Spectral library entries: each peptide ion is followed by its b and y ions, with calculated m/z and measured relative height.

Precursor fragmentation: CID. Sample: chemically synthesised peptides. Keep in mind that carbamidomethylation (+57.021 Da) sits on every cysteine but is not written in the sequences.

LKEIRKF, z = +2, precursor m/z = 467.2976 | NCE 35
166.086 = 6 <y1>,
242.186 = 19 <b2>,
242.660 = 2 <b4++>,
294.181 = 2 <y2>,
371.229 = 13 <b3>,
384.758 = 48 <b6++>,
410.756 = 40 <y6++>,
450.282 = 4 <y3>,
484.313 = 5 <b4>,
563.366 = 21 <y4>,
640.414 = 7 <b5>,
692.409 = 100 <y5>,
768.509 = 5 <b6>,
820.504 = 2 <y6>

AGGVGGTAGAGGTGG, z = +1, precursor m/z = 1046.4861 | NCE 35
476.210 = 27 <y7>,
547.247 = 41 <y8>,
571.283 = 12 <b8>,
628.305 = 8 <b9>,
648.295 = 16 <y9>,
699.342 = 51 <b10>,
705.316 = 29 <y10>,
756.363 = 22 <b11>,
762.338 = 100 <y11>,
813.385 = 22 <b12>,
861.406 = 16 <y12>,
914.433 = 65 <b13>,
918.428 = 59 <y13>,
971.454 = 24 <b14>,
975.449 = 8 <y14>

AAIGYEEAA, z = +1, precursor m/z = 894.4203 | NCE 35
419.177 = 1 <y4>,
476.250 = 4 <b5>,
582.241 = 2 <y5>,
605.293 = 13 <b6>,
639.262 = 7 <y6>,
734.336 = 38 <b7>,
752.346 = 21 <y7>,
805.373 = 100 <b8>

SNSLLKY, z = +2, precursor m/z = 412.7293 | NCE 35
182.081 = 94 <y1>,
202.082 = 55 <b2>,
289.114 = 15 <b3>,
310.176 = 49 <y2>,
312.192 = 3 <y5++>,
322.192 = 11 <b6++>,
369.213 = 3 <y6++>,
402.198 = 9 <b4>,
423.260 = 48 <y3>,
515.282 = 61 <b5>,
536.344 = 28 <y4>,
623.376 = 100 <y5>,
643.377 = 79 <b6>,
737.419 = 2 <y6>

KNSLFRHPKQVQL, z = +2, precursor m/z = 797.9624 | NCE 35
243.145 = 3 <b2>,
260.160 = 2 <y2>,
356.721 = 3 <y6++>,
359.229 = 1 <y3>,
425.251 = 1 <y7++>,
443.261 = 2 <b4>,
487.287 = 4 <y4>,
490.775 = 1 <b8++>,
554.822 = 10 <b9++>,
590.330 = 4 <b5>,
615.382 = 6 <y5>,
618.852 = 7 <b10++>,
633.378 = 2 <y10++>,
668.386 = 48 <b11++>,
676.893 = 15 <y11++>,
712.435 = 46 <y6>,
732.415 = 100 <b12++>,
733.915 = 37 <y12++>,
746.431 = 21 <b6>,
849.494 = 9 <y7>,
883.490 = 57 <b7>,
980.542 = 4 <b8>,
1005.595 = 8 <y8>,
1108.637 = 29 <b9>,
1152.664 = 8 <y9>,
1236.696 = 7 <b10>,
1265.748 = 2 <y10>,
1335.764 = 7 <b11>,
1352.780 = 4 <y11>